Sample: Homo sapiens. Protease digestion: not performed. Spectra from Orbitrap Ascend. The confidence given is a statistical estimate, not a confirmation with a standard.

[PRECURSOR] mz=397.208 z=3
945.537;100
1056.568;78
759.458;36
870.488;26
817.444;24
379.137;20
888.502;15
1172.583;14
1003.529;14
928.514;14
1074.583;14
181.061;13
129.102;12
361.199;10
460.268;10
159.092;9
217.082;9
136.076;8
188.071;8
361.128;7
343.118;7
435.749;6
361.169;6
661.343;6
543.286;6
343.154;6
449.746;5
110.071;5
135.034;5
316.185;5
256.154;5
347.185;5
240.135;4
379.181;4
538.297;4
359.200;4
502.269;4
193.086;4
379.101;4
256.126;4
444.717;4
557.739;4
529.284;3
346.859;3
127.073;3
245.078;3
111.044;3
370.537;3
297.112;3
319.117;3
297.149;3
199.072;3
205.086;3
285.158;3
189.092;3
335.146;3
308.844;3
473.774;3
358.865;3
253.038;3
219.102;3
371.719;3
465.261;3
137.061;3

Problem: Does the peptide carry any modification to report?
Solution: No, nothing to report.

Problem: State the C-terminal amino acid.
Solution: W (tryptophan).

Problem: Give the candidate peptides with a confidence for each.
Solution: DEKRSNVRW, probability 99%

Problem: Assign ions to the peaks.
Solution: Imm-W 159.092, a2 217.082, b2 245.078, y8+++ 358.865, y2 361.199, y3 460.268, y8-NH3++ 529.284, y5 661.343, y6 817.444, y7-NH3 928.514, y7 945.537, y8-H2O 1056.568, y8 1074.583